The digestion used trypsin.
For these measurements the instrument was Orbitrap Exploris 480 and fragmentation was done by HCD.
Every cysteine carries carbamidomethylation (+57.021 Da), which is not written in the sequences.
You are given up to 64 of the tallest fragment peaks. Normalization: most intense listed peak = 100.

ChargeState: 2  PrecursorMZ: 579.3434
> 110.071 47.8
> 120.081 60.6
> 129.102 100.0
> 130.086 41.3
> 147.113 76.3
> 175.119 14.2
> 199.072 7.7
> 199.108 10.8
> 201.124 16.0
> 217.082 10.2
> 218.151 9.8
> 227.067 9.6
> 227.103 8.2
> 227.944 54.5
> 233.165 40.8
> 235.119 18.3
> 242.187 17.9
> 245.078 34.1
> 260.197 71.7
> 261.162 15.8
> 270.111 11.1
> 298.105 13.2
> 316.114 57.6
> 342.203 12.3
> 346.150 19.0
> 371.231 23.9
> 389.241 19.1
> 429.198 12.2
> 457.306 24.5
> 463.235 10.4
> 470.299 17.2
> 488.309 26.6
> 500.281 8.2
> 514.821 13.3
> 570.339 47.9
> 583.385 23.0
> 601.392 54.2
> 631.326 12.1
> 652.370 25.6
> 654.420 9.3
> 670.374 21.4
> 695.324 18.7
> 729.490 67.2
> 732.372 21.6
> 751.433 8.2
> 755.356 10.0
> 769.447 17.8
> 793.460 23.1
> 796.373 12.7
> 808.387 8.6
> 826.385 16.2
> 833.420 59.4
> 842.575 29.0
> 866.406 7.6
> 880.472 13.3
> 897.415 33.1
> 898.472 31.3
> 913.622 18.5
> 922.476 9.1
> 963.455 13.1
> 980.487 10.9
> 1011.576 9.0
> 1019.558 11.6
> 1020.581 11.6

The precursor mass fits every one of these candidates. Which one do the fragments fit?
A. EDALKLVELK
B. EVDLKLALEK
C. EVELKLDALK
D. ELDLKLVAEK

(A)
Matched b and y ions by option: 15 for A, 5 for B, 5 for C and 3 for D.

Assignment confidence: very strong, 99%
Ion assignments: 129.102 = y1-18; 130.086 = y1-17; 147.113 = y1; 217.082 = a2; 227.067 = b2-18; 242.187 = y2-18; 245.078 = b2; 260.197 = y2; 298.105 = b3-18; 316.114 = b3; 342.203 = LVE internal; 371.231 = y3-18; 389.241 = y3; 429.198 = b4; 457.306 = y8^2; 470.299 = y4-18; 488.309 = y4; 514.821 = y9^2; 570.339 = precursor-18^2; 583.385 = y5-18; 601.392 = y5; 652.370 = b6-18; 670.374 = b6; 729.490 = y6; 751.433 = b7-18; 769.447 = b7; 842.575 = y7; 880.472 = b8-18; 1011.576 = b9